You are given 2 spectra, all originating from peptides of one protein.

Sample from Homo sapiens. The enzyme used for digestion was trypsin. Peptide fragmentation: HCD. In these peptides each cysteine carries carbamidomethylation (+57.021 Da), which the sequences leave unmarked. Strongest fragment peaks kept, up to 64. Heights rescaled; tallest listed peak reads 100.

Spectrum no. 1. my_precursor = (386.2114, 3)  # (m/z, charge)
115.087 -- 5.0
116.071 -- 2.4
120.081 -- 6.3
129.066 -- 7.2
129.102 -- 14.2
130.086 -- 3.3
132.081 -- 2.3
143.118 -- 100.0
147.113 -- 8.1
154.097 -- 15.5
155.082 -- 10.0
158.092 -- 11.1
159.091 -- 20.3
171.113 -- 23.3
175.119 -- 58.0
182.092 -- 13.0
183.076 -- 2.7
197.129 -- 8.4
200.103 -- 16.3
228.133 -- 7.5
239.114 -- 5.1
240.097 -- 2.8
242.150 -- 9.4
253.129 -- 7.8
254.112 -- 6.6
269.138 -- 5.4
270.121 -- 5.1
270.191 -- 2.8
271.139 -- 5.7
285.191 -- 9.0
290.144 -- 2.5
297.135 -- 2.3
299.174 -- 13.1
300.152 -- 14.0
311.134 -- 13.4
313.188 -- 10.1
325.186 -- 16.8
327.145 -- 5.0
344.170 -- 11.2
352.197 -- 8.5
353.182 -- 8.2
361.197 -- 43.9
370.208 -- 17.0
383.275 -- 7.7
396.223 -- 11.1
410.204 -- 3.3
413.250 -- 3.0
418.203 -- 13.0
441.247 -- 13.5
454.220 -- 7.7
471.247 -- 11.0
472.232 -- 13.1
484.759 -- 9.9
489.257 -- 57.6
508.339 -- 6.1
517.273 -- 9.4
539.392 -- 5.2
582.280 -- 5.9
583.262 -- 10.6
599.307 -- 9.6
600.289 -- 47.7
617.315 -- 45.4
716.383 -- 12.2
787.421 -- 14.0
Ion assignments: 143.118: a2, 158.092: y1-NH3, 159.091: immonium W, 171.113: b2, 175.119: y1, 200.103: internal QA, 228.133: internal VQ, 242.150: internal LQ, 271.139: internal QAA, 299.174: b3, 313.188: internal LQA, 344.170: y2-NH3, 352.197: b4-H2O, 353.182: b4-NH3, 361.197: y2, 370.208: b4, 413.250: a5, 441.247: b5, 471.247: y3-H2O, 472.232: y3-NH3, 489.257: y3, 599.307: y4-H2O, 600.289: y4-NH3, 617.315: y4, 716.383: y5, 787.421: y6
Putative peptide: GLQAAVQQWR
Confidence: high

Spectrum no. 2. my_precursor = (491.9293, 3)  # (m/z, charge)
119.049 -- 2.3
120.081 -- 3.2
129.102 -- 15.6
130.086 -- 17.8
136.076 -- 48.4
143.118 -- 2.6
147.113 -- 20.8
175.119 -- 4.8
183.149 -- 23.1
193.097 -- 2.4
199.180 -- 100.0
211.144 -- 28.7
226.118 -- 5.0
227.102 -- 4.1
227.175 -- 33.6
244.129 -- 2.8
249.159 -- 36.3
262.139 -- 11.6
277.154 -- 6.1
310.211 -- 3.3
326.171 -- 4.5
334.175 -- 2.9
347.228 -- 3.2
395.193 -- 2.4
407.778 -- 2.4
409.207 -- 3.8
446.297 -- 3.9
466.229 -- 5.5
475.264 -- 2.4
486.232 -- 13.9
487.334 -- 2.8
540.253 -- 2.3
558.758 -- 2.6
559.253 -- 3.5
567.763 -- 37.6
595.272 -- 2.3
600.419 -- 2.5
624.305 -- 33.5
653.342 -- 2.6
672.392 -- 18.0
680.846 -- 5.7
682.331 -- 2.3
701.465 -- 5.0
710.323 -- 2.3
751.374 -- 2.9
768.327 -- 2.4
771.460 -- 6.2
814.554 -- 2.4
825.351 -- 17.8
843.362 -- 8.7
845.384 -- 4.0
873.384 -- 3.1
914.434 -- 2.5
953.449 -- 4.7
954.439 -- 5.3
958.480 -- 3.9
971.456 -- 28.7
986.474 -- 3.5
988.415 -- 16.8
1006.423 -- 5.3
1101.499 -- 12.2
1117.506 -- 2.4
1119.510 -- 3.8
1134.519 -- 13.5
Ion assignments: 120.081: immonium F, 129.102: y1-H2O, 130.086: y1-NH3, 136.076: immonium Y, 147.113: y1, 199.180: a2, 227.175: b2, 244.129: y2-H2O, 249.159: internal LY-CO, 262.139: y2, 277.154: internal LY, 334.175: internal LYG, 409.207: y3, 466.229: y4, 486.232: y8++, 540.253: internal YGYR, 558.758: y9-H2O++, 559.253: y9-NH3++, 567.763: y9++, 595.272: y5, 624.305: y10++, 680.846: y11++, 751.374: y6, 914.434: y7, 953.449: y8-H2O, 971.456: y8, 1134.519: y9
Putative peptide: LLLYGYREGFDK
Confidence: high

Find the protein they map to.
Nucleoside diphosphate-linked moiety X motif 6 (NUDT6, P53370).

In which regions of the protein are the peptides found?
GLQAAVQQWR (77-86), LLLYGYREGFDK (270-281).

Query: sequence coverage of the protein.
7% coverage, from 22 of 316 residues.